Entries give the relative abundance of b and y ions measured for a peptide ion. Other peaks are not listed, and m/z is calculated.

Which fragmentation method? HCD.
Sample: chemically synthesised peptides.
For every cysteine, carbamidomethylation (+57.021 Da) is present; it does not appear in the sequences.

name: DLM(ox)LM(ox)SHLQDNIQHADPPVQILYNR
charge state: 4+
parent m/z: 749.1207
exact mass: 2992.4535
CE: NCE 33
175.119 | 0.353 <y1>
229.118 | 0.334 <b2>
289.162 | 0.135 <y2>
376.154 | 0.155 <b3>
452.225 | 0.683 <y3>
501.790 | 0.034 <y8++>
550.317 | 0.365 <y9++>
565.309 | 0.932 <y4>
593.943 | 0.045 <b15+++>
632.286 | 0.150 <b16+++>
636.273 | 0.050 <b5>
665.792 | 0.037 <b11++>
678.393 | 0.850 <y5>
711.878 | 0.041 <y12++>
806.452 | 0.783 <y6>
854.893 | 0.075 <b14++>
873.443 | 0.055 <y22+++>
889.471 | 0.055 <y15++>
890.411 | 0.101 <b15++>
905.520 | 0.163 <y7>
947.925 | 1.000 <b16++>
973.448 | 0.056 <b8>
996.451 | 0.418 <b17++>
1002.573 | 0.118 <y8>
1044.978 | 0.052 <b18++>
1094.512 | 0.210 <b19++>
1099.626 | 0.863 <y9>
1158.541 | 0.112 <b20++>
1214.653 | 0.112 <y10>
1216.534 | 0.047 <b10>
1285.690 | 0.063 <y11>
1422.749 | 0.056 <y12>
1443.661 | 0.054 <b12>
1571.719 | 0.089 <b13>
1894.842 | 0.078 <b16>
$$$$

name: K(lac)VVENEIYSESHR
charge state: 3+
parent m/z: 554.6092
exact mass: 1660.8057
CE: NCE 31
156.593 | 0.006 <y2++>
175.119 | 0.154 <y1>
200.109 | 0.028 <y3++>
264.630 | 0.008 <y4++>
300.192 | 0.190 <b2>
308.146 | 0.038 <y5++>
312.178 | 0.059 <y2>
321.676 | 0.006 <b5++>
386.198 | 0.042 <b6++>
389.678 | 0.159 <y6++>
399.210 | 0.158 <y3>
399.260 | 0.148 <b3>
446.220 | 0.032 <y7++>
510.741 | 0.003 <y8++>
524.271 | 0.005 <b8++>
528.253 | 0.220 <y4>
567.762 | 0.066 <y9++>
615.284 | 0.597 <y5>
632.284 | 0.064 <y10++>
642.346 | 0.125 <b5>
675.825 | 0.002 <b11++>
681.818 | 0.099 <y11++>
771.388 | 0.378 <b6>
778.348 | 1.000 <y6>
884.472 | 0.053 <b7>
891.432 | 0.154 <y7>
1020.474 | 0.025 <y8>
1047.536 | 0.003 <b8>
1134.517 | 0.034 <y9>
1263.560 | 0.010 <y10>
$$$$

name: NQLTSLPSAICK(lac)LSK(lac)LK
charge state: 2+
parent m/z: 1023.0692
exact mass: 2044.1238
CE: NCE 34
147.113 | 0.131 <y1>
243.109 | 1.000 <b2>
260.197 | 0.134 <y2>
356.193 | 0.549 <b3>
457.241 | 0.087 <b4>
460.313 | 0.142 <y3>
547.345 | 0.254 <y4>
660.429 | 0.133 <y5>
860.545 | 0.094 <y6>
$$$$